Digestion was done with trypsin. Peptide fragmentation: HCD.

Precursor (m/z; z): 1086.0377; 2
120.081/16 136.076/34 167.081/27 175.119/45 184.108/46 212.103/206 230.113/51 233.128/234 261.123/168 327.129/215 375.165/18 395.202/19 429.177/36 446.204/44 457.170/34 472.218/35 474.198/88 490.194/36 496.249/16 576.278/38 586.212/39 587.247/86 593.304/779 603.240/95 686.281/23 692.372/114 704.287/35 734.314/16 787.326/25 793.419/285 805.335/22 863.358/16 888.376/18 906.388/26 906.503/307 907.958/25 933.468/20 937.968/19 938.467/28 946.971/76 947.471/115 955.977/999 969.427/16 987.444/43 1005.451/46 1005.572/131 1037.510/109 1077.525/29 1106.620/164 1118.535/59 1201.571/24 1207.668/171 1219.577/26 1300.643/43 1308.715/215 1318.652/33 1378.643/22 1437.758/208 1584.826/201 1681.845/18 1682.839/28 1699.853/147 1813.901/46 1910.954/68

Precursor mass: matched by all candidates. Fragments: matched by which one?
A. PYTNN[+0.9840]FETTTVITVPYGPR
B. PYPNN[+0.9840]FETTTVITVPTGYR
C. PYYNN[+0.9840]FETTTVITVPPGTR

Answer: B
Matched fragment ions of the b and y series: 5 for A, 24 for B and 5 for C.

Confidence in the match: 98%
Annotated peaks:
175.119,y1+
395.202,y3+
496.249,y4+
593.304,y5+
692.372,y6+
793.419,y7+
906.503,y8+
1005.572,y9+
1106.620,y10+
1207.668,y11+
1308.715,y12+
1437.758,y13+
1584.826,y14+
1699.853,y15+
1813.901,y16+
1910.954,y17+
955.977,y17++
1037.510,y18++
261.123,b2+
472.218,b4+
587.247,b5+
734.314,b6+
863.358,b7+
1378.643,b12+
576.278,y5-NH3+
1681.845,y15-H2O+
1682.839,y15-NH3+
946.971,y17-H2O++
947.471,y17-NH3++
233.128,a2+
1077.525,prec-NH3++
184.108,internal-PN-CO
212.103,internal-PN
327.129,internal-PNN[+0.9840]
375.165,internal-YPN
474.198,internal-PNN[+0.9840]F
490.194,internal-YPNN[+0.9840]
603.240,internal-PNN[+0.9840]FE
704.287,internal-PNN[+0.9840]FET
120.081,immonium F
136.076,immonium Y